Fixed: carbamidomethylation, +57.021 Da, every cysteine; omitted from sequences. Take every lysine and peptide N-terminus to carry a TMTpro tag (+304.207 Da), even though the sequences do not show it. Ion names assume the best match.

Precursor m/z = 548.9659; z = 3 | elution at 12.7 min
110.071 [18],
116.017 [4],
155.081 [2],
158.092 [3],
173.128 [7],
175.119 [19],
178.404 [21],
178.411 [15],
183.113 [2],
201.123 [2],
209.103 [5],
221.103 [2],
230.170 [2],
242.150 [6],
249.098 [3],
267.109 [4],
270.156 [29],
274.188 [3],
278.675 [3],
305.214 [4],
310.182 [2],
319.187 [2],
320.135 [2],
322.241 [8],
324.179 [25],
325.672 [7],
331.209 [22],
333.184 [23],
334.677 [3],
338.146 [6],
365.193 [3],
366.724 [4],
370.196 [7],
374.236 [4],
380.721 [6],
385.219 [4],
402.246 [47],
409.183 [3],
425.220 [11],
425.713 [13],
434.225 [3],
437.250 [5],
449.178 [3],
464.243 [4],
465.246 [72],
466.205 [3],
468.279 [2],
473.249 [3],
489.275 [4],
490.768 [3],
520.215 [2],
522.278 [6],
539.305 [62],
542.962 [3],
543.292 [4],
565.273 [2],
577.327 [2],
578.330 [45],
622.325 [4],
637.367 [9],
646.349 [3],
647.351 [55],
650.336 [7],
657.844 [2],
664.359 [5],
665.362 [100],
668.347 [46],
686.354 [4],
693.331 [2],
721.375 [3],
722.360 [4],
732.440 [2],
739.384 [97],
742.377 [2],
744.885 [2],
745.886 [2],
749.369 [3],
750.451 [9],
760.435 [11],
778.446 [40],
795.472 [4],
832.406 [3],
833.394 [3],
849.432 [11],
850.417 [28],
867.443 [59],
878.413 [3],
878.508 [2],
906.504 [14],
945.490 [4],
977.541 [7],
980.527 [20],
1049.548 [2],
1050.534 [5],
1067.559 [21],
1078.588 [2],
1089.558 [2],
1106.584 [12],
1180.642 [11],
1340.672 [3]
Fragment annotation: {"175.119": "y1 +R", "739.384": "y6", "370.196": "y6^2", "867.443": "y7 +Q", "434.225": "y7^2", "980.527": "y8 +I", "490.768": "y8^2", "1180.642": "y10 +VT", "465.246": "b1 +C", "665.362": "b3 +VT", "778.446": "b4 +I", "906.504": "b5 +Q", "158.092": "y1-NH3", "565.273": "y5-H2O", "721.375": "y6-H2O", "722.360": "y6-NH3", "849.432": "y7-H2O", "850.417": "y7-NH3", "425.220": "y7-H2O^2", "425.713": "y7-NH3^2", "647.351": "b3-H2O", "760.435": "b4-H2O", "437.250": "a1", "637.367": "a3", "750.451": "a4", "878.508": "a5", "542.962": "precursor-H2O^3", "543.292": "precursor-NH3^3", "173.128": "internal-VT-CO", "183.113": "internal-VT-H2O", "201.123": "internal-VT", "242.150": "internal-IQ", "305.214": "tag ion"}
Sequence: CVTIQRTLDGR + a sodium ion in place of a proton (+21.982 Da) (site open), probability 90%
Observed mass: 1643.876 Da

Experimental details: The analysed material came from Homo sapiens. Digestion protease: trypsin. Note that the data were acquired on Orbitrap Fusion Lumos with HCD fragmentation.